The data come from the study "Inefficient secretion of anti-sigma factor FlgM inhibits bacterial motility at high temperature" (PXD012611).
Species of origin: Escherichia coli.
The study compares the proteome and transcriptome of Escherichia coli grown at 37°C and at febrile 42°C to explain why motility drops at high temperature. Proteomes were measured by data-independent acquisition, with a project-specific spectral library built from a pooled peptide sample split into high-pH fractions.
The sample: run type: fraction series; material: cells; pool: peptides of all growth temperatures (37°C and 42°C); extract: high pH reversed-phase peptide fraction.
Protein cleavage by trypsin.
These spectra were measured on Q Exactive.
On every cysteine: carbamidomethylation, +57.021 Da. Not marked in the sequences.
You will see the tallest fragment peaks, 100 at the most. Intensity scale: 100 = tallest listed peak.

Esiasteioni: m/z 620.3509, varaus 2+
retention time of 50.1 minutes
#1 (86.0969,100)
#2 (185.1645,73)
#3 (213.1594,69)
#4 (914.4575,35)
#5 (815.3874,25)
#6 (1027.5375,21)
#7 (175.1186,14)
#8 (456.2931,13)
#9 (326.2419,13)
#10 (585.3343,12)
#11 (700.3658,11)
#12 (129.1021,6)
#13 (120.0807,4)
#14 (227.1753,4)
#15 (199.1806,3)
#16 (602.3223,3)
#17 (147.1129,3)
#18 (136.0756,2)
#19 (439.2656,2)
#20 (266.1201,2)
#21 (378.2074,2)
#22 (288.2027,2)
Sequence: VLIVDDEPLAR
Match probability: 0.99
Runners-up: n/a
Modified residues: none | Precursor mass error: +0.2 ppm | Bond coverage: 7 of 10 | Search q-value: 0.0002 | From protein: Transcriptional regulatory protein BtsR (btsR, P0DUE6) | Species: Escherichia coli
Ions assigned:
175.12,y1
456.29,y4
585.33,y5
700.37,y6
815.39,y7
914.46,y8
1027.54,y9
213.16,b2
326.24,b3
439.27,y4-NH3
185.16,a2
199.18,internal LI-CO
227.18,internal LI
86.10,immonium L/I